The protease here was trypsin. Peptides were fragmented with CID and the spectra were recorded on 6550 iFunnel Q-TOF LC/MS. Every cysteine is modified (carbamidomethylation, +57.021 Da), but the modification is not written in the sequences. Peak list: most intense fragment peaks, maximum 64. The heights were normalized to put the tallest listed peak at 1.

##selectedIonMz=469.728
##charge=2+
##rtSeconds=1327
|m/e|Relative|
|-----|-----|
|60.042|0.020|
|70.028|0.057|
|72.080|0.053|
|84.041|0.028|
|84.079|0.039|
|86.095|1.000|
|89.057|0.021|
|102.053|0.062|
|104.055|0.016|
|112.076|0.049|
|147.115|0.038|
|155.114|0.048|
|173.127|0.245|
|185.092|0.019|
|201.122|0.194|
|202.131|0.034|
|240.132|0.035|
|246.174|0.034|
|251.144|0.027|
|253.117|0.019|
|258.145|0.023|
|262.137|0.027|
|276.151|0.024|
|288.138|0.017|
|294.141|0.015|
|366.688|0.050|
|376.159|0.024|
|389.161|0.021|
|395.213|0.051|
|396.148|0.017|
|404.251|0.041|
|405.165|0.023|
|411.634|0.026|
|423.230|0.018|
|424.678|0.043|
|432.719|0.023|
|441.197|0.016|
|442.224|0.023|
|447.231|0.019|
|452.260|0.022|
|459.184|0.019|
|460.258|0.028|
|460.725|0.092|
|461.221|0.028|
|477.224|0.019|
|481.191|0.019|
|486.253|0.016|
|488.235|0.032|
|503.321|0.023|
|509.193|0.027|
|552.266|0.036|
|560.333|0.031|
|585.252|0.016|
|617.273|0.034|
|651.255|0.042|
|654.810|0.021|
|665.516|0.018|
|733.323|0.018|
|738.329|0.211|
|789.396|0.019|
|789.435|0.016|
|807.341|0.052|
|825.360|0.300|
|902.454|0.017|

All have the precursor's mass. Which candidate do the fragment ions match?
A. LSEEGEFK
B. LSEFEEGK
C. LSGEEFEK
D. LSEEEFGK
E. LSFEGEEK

Answer: C (LSGEEFEK). The counts of b and y ions that match are 5 for A, 4 for B, 8 for C, 4 for D and 5 for E.

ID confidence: 0.99
Explained peaks: 86.095 [immonium L/I]; 147.115 [y1]; 173.127 [a2]; 201.122 [b2]; 240.132 [b3-H2O]; 258.145 [b3]; 276.151 [y2]; 423.230 [y3]; 460.725 [p-H2O²⁺]; 461.221 [p-NH3²⁺]; 552.266 [y4]; 738.329 [y6]; 807.341 [y7-H2O]; 825.360 [y7]